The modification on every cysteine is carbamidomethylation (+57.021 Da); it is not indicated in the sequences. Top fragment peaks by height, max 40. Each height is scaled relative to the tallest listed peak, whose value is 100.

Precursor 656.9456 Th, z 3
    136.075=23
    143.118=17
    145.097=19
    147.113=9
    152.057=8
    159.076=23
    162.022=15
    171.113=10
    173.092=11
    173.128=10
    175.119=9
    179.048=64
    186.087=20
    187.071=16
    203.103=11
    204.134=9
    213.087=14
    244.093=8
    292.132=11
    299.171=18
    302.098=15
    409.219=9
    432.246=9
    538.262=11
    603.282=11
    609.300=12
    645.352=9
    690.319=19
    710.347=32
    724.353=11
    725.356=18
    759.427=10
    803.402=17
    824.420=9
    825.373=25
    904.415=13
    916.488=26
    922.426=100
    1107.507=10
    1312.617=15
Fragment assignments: {"y1 +R": 175.119, "y3 +FS": 409.219, "y4 +E": 538.262, "y5 +A": 609.300, "y6 +T": 710.347, "y7 +D": 825.373, "y8 +P": 922.426, "y10 +NA": 1107.507, "b2 +TA": 173.092, "y8-H2O": 904.415, "a2": 145.097, "int. ADD": 302.098}
Candidates:
- TADDGCLENAPDTAEFSR | 0.99
Modified residues: only the fixed ones; Theoretical neutral mass: 1967.8167 Da; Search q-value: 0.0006; Source protein: Neuroendocrine protein 7B2 (Scg5, P12961)

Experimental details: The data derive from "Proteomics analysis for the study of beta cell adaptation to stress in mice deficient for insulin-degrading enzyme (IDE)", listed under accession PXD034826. Source species: Mus musculus. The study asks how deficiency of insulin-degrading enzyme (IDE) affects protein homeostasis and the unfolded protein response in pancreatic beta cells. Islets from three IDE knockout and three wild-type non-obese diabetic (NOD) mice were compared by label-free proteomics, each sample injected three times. The sample: strain: NOD; material: pancreatic islets. For digestion, trypsin was used. Spectra from timsTOF. Peaks come from MaxQuant's processed lists, in which most multiply charged fragments are given as 1+.